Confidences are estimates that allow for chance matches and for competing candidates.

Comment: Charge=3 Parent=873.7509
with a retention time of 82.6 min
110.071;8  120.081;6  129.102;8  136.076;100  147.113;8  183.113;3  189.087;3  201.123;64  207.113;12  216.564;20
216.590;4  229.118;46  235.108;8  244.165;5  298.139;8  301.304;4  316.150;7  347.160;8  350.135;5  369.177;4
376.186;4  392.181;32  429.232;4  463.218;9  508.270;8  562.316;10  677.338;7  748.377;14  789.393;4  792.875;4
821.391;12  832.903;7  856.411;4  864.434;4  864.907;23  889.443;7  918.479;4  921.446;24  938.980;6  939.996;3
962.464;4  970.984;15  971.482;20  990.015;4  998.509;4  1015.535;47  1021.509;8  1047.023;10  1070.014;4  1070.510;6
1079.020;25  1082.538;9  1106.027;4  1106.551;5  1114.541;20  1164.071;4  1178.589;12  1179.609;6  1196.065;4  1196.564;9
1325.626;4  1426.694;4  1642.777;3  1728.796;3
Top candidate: DLYAN[Deamidated]TVLSGGTTM[Oxidation]YPGIADRMQK
Probability correct: 50%
Lower-ranked matches: DLYAN[Deamidated]TVLSGGTTM[Oxidation]YPGLADRMQK (50%)
Mass alone cannot separate the I and L versions.
Precursor neutral mass: 2618.231 Da
Marked peaks under the best match: 136.08 (immonium Y), 201.12 (a2), 1015.54 (y9), 229.12 (b2), 392.18 (b3), 1079.02 (y20++), 921.45 (y17++), 864.91 (y16++), 971.48 (y18++ isotope), 1114.54 (y21++), 970.98 (y18++), 748.38 (y6), 821.39 (y15++), 1178.59 (y10), 207.11 (internal YA-CO), 562.32 (y4), 1047.02 (y20-CH4SO++), 1082.54 (y21-CH4SO++), 1196.56 (y22++ isotope), 463.22 (b4), 235.11 (internal YA), 1021.51 (y19++), 147.11 (y1), 508.27 (y9++), 298.14 (internal N[Deamidated]TV-H2O), 129.10 (y1-H2O), 316.15 (internal N[Deamidated]TV), 889.44 (y17-CH4SO++), 677.34 (y5), 832.90 (y16-CH4SO++), 1070.51 (y20-NH3++), 938.98 (y18-CH4SO++), 350.14 (internal YAN[Deamidated]), 1106.03 (y21-NH3++), 998.51 (y9-NH3), 1196.07 (y22++), 792.88 (y14++), 1426.69 (y12), 1070.01 (y20-H2O++), 789.39 (y15-CH4SO++), 429.23 (internal N[Deamidated]TVL), 918.48 (y8), 1164.07 (y22-CH4SO++), 962.46 (y18-NH3++), 1325.63 (y11), 1728.80 (y16)

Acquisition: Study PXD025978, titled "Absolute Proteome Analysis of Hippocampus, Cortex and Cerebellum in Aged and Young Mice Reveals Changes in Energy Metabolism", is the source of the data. Material from Mus musculus was analysed. Conditions of this sample: strain: C57BL/10J; extract: SDS lysate, MED FASP LysC and trypsin digest. Protein cleavage by trypsin. Run on Q Exactive HF, fragmented with HCD.